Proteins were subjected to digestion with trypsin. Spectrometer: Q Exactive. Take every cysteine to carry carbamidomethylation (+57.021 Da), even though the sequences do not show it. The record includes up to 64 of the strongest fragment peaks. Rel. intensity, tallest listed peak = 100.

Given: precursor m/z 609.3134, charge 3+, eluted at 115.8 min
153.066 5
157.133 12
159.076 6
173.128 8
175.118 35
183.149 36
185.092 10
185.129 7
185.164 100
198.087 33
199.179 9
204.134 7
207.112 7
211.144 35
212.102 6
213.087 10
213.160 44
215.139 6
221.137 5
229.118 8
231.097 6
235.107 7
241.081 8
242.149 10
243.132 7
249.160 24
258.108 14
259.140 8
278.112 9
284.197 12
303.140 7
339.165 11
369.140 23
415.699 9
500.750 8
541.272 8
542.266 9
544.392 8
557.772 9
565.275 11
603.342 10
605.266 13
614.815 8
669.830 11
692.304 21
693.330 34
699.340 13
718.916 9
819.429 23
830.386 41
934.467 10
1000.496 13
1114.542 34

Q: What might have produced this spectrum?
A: VLEEQLNGLHQEFNR
Certainty: 0.99

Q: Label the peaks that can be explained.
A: 175.118: y1, 185.164: a2, 213.160: b2, 215.139: internal LE-CO, 242.149: internal QL, 243.132: internal LE, 258.108: internal EQ, 415.699: y6(2+), 500.750: y8(2+), 557.772: y9(2+), 565.275: y4, 669.830: y11-NH3(2+), 693.330: y5, 830.386: y6, 1000.496: y8, 1114.542: y9

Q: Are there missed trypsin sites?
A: None were missed.